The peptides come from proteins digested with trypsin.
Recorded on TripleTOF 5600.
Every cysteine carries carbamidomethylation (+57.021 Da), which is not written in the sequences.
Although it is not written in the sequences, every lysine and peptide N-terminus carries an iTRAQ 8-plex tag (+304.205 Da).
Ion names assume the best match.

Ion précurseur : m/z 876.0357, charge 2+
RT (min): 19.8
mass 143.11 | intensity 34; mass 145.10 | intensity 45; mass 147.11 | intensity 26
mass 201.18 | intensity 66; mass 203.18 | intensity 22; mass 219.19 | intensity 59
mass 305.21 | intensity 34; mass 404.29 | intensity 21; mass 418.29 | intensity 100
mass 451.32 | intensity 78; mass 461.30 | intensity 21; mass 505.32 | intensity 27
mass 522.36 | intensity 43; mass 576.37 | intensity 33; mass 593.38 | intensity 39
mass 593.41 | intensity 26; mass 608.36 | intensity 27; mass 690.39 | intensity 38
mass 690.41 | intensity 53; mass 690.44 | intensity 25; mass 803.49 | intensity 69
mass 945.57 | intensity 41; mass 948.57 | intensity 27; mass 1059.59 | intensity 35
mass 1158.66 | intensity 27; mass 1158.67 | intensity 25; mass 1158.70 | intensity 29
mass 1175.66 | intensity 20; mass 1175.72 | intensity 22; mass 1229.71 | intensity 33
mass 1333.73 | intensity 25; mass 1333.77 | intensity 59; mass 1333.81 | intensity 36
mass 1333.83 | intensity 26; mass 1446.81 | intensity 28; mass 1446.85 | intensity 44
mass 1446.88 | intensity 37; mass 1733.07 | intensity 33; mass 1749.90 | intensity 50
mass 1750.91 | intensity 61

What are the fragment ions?
y1 +K (451.32) | y2 +A (522.36) | y3 +A (593.38) | y7 (948.57) | y9 +NI (1175.72) | y11 +SA (1333.77) | b1 +I (418.29) | b2 +S (505.32) | b3 +A (576.37) | b4 +N (690.41) | b5 +I (803.49) | b7 +AA (945.57) | b8 +N (1059.59) | b9 +V (1158.67) | b10 +A (1229.71) | whole tag (305.21)

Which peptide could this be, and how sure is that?
ISANIAANVAAK
Probability correct: 0.99

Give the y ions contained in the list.
y1, y2, y3, y7, y9 and y11.